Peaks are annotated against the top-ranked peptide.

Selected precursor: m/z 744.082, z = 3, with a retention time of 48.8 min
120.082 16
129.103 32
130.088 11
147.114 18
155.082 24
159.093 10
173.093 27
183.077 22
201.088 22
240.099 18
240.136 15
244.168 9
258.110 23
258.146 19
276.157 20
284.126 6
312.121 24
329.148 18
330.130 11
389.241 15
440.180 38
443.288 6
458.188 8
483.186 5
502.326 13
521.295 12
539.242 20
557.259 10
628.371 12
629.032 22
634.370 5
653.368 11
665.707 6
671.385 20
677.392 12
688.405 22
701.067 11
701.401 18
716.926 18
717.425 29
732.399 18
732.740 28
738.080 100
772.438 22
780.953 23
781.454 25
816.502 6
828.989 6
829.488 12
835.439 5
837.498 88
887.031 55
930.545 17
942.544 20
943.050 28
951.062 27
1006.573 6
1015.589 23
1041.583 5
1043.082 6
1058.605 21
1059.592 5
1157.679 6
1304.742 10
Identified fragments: 738.080 = parent-H2O(3+); 837.498 = y13(2+); 887.031 = y14(2+); 440.180 = b4-H2O; 129.103 = y1-H2O; 717.425 = y11(2+) isotope; 943.050 = y15-NH3(2+) isotope; 951.062 = y15(2+); 173.093 = a2; 781.454 = y12(2+) isotope; 312.121 = b3-H2O; 258.110 = int EQ; 1015.589 = y16(2+); 780.953 = y12(2+); 183.077 = b2-H2O; 201.088 = b2; 772.438 = y12-NH3(2+); 688.405 = y5; 1058.605 = y8; 276.157 = y2; 671.385 = y5-NH3; 942.544 = y15-NH3(2+); 258.146 = y2-H2O; 701.401 = y17(3+) isotope; 147.114 = y1; 240.099 = int EQ-H2O; 329.148 = int AEQ; 716.926 = y11(2+); 930.545 = y7; 120.082 = immonium F; 389.241 = y3; 502.326 = y4; 677.392 = y16(3+); 521.295 = y8-NH3(2+); 130.088 = y1-NH3; 330.130 = b3; 701.067 = y17(3+); 557.259 = b5; 1304.742 = y10; 159.093 = immonium W; 458.188 = b4; 1157.679 = y9; 1006.573 = y16-H2O(2+); 816.502 = y6; 828.989 = y13-NH3(2+); 1041.583 = y8-NH3
Ranked matches: {"EAEQVLQKFVQNKWLIEK": "firm, 99%"}
Modifications: none
Monoisotopic mass: 2229.2158 Da
From protein: Non-structural maintenance of chromosomes element 1 homolog (NSMCE1, Q8WV22)
Precursor neutral mass: 2229.224 Da

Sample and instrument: The material is from Homo sapiens. Enzymatic digestion was performed using trypsin. The spectra were recorded with HCD fragmentation.